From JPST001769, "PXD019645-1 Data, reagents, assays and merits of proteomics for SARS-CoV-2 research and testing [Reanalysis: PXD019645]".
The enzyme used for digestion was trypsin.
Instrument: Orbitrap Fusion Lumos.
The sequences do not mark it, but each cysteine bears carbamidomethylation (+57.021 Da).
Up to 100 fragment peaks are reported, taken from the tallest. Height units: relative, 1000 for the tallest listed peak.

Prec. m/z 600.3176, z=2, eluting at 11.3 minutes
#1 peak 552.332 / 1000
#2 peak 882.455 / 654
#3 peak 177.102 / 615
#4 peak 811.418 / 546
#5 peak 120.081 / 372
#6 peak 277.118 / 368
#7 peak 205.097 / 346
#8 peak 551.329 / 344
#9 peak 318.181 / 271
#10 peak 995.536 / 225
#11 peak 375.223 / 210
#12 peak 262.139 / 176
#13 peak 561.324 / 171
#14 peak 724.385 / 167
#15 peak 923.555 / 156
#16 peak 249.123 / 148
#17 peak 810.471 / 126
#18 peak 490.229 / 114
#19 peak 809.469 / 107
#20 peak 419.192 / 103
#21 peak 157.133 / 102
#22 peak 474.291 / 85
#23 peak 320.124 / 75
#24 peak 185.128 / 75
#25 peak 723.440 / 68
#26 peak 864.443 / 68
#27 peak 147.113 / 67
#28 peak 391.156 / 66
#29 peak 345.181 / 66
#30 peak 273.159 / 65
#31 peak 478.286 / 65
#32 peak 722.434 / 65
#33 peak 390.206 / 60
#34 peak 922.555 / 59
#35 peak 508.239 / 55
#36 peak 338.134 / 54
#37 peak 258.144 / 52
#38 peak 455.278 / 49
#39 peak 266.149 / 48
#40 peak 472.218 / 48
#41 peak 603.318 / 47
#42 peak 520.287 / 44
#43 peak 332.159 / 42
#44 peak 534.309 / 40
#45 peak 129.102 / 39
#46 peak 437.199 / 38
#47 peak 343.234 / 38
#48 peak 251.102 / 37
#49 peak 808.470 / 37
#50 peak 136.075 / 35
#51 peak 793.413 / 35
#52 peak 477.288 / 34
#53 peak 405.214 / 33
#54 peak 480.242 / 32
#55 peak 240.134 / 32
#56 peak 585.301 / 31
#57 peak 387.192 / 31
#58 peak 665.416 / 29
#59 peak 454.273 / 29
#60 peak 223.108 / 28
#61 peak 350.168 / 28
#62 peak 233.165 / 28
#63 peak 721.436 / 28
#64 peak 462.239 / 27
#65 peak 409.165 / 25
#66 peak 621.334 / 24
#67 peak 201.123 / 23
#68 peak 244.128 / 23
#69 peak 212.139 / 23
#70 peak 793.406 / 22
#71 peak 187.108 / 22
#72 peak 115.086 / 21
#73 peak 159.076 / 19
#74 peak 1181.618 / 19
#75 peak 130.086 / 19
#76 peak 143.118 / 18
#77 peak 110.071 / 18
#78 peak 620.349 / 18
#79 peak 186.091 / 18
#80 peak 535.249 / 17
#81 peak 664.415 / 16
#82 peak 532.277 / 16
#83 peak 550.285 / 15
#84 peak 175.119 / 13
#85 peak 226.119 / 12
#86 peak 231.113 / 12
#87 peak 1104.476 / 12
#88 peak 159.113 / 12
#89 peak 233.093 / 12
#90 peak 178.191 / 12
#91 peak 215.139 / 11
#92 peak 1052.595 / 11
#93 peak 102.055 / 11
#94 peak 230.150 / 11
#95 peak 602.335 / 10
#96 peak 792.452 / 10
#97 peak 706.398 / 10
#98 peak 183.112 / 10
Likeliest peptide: GFLASYSVIDK
ID confidence: near certain
Modifications: none; Calculated monoisotopic mass: 1198.6234 Da; Bond coverage: 9 of 10; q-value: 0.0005; Stretches of unproven order: G1-F2
Fragment matches: 120.081 immonium F; 129.102 y(1)-H2O; 130.086 y(1)-NH3; 136.075 immonium Y; 147.113 y(1); 157.133 int. LA-CO; 159.076 int. AS; 159.113 int. SV-CO; 177.102 a(2); 185.128 int. LA; 187.108 int. SV; 205.097 b(2); 223.108 int. SY-CO; 233.093 int. SY-H2O; 244.128 y(2)-H2O; 251.102 int. SY; 262.139 y(2); 318.181 b(3); 320.124 int. SYS-H2O; 332.159 int. YSV-H2O; 338.134 int. SYS; 350.168 int. YSV; 375.223 y(3); 437.199 int. SYSV; 474.291 y(4); 561.324 y(5); 724.385 y(6); 793.406 y(7)-H2O; 811.418 y(7); 864.443 y(8)-H2O; 882.455 y(8); 995.536 y(9)